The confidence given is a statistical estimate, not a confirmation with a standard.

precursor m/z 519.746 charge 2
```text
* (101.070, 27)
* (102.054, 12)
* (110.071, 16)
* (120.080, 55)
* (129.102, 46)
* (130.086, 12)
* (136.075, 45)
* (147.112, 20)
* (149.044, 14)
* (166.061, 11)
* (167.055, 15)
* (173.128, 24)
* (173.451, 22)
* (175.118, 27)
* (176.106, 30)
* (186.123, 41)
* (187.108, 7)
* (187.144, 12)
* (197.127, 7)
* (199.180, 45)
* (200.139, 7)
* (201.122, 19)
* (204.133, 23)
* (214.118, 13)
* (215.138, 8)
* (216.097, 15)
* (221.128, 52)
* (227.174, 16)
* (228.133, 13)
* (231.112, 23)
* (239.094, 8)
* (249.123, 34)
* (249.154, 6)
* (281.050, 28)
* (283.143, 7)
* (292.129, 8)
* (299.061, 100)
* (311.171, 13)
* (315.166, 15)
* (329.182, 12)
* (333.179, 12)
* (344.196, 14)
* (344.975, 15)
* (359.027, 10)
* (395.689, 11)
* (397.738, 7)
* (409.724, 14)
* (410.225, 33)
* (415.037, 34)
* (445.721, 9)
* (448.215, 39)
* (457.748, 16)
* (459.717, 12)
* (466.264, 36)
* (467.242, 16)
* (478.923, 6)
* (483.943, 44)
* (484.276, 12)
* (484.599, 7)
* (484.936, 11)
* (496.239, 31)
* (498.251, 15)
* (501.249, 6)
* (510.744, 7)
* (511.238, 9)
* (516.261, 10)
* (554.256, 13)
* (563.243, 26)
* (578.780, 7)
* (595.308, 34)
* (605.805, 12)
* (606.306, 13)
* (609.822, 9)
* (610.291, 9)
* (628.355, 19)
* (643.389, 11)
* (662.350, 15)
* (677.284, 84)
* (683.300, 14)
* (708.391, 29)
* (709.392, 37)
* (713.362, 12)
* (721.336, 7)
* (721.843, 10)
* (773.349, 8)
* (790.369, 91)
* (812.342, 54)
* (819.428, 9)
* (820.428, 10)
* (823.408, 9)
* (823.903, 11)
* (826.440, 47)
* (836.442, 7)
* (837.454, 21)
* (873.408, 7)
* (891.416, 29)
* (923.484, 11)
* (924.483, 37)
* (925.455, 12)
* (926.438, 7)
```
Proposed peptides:
1) FTLNDGTDR: 99%
Theoretical neutral mass: 1037.4778 Da; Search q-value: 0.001; Protein: Lysine--tRNA ligase (lysS, C0D2S7); Residues: 568-576; Precursor neutral mass: 1037.477 Da; Order not shown by the fragments: G6-D8
Identified fragments: 120.080 imm F; 175.118 y1; 216.097 y4-NH3++; 221.128 a2; 231.112 b2-H2O; 249.123 b2; 311.171 internal TLN-H2O; 329.182 internal TLN; 344.196 b3-H2O; 395.689 y7++; 448.215 y4; 510.744 prec-H2O++; 511.238 prec-NH3++; 563.243 y5; 677.284 y6; 773.349 y7-NH3; 790.369 y7; 873.408 y8-H2O; 891.416 y8

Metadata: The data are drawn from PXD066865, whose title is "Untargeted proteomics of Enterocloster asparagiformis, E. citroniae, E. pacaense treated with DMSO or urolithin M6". Protease: trypsin. Acquisition was done on Orbitrap Fusion.